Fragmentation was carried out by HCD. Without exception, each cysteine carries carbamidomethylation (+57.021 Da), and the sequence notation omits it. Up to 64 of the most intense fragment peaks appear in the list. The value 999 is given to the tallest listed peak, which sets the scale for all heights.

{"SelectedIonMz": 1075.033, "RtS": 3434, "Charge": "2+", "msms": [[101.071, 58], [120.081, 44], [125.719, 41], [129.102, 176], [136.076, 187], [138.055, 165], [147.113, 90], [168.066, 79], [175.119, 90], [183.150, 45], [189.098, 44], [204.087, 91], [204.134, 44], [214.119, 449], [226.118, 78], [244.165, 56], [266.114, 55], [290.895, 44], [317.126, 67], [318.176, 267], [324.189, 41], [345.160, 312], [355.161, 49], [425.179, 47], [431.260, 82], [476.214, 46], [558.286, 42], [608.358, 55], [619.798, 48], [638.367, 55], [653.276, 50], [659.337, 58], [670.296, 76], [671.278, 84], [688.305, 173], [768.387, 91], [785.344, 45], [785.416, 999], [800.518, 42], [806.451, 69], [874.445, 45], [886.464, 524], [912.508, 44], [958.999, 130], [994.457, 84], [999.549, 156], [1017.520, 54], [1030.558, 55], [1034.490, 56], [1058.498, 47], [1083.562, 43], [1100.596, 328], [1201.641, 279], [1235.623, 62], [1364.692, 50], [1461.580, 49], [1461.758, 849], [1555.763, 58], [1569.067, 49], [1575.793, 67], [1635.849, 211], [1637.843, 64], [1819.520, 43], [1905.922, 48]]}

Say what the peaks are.
147.11 = y1 +K | 204.13 = y2 +G | 318.18 = y3 +N | 431.26 = y4 +I | 785.42 = y7 +PQE | 886.46 = y8 +T | 999.55 = y9 +I | 1100.60 = y10 +T | 1201.64 = y11 +T | 1364.69 = y12 +Y | 1461.76 = y13 +P | 1575.79 = y14 +N | 214.12 = b2 +VN | 345.16 = b3 +M | 688.31 = b7 | 129.10 = y1-H2O | 768.39 = y7-NH3 | 1083.56 = y10-NH3 | 670.30 = b7-H2O | 671.28 = b7-NH3 | 226.12 = internal PQ | 317.13 = internal NMA | 355.16 = internal PQE | 476.21 = internal TNPY | 101.07 = imm(Q) | 136.08 = imm(Y)

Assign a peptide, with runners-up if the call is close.
* VNMAGTNPYTTITPQEINGK (high, 99%)